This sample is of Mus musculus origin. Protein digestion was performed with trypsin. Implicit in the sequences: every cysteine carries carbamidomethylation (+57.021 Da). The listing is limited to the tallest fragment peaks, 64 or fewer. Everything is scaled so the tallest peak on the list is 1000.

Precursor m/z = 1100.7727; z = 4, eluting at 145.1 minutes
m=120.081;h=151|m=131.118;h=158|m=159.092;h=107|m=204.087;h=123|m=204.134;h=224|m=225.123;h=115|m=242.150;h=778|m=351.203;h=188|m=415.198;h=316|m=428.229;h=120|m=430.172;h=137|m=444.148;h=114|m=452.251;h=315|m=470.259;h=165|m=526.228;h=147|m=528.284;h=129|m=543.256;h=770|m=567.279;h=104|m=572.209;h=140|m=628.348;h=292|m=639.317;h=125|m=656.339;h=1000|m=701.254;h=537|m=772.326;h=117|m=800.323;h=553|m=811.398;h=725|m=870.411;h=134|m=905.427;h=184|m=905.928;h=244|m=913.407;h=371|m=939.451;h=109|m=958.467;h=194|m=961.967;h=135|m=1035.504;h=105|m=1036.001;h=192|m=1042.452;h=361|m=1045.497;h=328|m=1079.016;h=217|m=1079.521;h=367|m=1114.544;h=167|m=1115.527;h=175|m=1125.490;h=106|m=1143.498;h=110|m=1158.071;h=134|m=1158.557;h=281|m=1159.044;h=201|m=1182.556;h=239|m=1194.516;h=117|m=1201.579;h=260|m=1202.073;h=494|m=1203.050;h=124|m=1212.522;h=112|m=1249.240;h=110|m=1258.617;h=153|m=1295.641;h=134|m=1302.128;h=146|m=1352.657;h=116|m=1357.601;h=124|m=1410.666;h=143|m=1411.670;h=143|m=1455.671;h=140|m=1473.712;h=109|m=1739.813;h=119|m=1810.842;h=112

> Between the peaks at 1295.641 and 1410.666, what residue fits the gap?
Subtraction gives 115.025, which matches the residue mass of aspartate (D) (115.027).

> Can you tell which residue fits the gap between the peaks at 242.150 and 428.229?
For a gap of 186.079, the match is tryptophan (W), with residue mass 186.079.

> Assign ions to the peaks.
204.13	y2 +GK
351.20	y3 +F
452.25	y4 +T
567.28	y5 +D
811.40	y7 +PF
958.47	y8 +F
1045.50	y9 +S
1182.56	y10 +H
1295.64	y11 +L
1410.67	y12 +D
905.43	y16 2+
961.97	y17 2+ +L
1035.50	y18 2+ +F
1079.02	y19 2+ +S
1114.54	y20 2+ +A
1201.58	y22 2+ +SS
242.15	b2 +LQ
428.23	b3 +W
543.26	b4 +D
656.34	b5 +I
939.45	b8 +PGE
1455.67	b12
225.12	b2-NH3
526.23	b4-NH3
639.32	b5-NH3
628.35	a5
415.20	internal-WDI
430.17	internal-QWD
470.26	internal-QEVI
572.21	internal-PGECQ
701.25	internal-PGECQE
120.08	Imm-F
159.09	Imm-W
905.93	y16 2+ 13C
1036.00	y18 2+ 13C
1079.52	y19 2+ 13C
1202.07	y22 2+ 13C
1411.67	y12 13C

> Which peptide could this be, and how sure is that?
LQWDIPGECQEVIETSLSSASFLANDVDLHSFPFDTFGK
Probability correct: 99%

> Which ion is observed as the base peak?
m/z 656.339 is due to b5, that is, the first 5 residues (LQWDI), charge 1+.

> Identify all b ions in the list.
b2, b3, b4, b5, b8 and b12.